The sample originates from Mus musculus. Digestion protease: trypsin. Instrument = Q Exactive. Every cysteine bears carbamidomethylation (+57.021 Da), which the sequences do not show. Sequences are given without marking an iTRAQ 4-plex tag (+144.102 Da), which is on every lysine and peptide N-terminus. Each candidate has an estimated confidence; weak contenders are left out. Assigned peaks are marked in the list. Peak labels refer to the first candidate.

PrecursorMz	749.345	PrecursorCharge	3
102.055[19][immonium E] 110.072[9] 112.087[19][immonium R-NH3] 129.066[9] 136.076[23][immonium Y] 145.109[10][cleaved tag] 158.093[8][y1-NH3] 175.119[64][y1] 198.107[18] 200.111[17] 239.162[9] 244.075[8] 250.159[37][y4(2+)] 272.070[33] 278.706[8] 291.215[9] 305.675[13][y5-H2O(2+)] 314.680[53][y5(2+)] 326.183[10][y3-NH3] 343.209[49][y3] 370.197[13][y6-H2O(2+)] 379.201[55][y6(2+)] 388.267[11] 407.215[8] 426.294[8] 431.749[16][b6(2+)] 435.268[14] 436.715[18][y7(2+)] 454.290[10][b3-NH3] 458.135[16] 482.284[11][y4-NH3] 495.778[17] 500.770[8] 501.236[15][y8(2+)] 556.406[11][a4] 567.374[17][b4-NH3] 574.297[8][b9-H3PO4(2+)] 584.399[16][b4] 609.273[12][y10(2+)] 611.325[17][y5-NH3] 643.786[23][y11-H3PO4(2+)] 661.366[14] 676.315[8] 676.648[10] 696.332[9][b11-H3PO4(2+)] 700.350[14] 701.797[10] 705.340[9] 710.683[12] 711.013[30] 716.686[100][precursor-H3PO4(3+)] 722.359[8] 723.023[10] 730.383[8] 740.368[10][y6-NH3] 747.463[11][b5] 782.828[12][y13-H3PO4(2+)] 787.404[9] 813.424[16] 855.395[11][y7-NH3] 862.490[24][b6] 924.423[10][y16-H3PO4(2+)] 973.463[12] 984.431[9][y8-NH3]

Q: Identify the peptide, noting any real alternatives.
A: {"RGLLYDS(ph)SEEDEERPAR": 0.95}

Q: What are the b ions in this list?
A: b4, b5 and b6.